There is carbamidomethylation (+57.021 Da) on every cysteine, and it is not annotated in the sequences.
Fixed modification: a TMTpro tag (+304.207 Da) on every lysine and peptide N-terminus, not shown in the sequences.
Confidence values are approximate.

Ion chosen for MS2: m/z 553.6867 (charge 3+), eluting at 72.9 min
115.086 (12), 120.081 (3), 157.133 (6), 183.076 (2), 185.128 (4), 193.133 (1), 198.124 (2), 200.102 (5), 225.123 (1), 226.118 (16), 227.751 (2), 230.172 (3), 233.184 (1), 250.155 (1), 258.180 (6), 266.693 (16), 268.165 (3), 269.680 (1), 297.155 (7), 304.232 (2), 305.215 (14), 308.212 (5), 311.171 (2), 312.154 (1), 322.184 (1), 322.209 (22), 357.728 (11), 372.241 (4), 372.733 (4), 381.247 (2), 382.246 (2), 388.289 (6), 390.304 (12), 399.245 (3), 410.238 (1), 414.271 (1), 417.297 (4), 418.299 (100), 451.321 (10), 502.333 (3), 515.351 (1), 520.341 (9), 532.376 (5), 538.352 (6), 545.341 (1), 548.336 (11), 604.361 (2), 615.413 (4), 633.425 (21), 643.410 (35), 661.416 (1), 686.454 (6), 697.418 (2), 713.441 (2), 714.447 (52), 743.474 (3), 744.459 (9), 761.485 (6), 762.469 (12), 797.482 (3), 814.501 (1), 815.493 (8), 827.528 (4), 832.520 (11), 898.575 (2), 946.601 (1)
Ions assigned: no assignments
Shortlist: unassigned
Observed mass: 1658.038 Da

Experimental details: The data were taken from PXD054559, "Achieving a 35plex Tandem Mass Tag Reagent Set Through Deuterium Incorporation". Taxonomy: Homo sapiens. The sample: material: cells. Protein digestion was performed with trypsin. Fragmentation mode: HCD.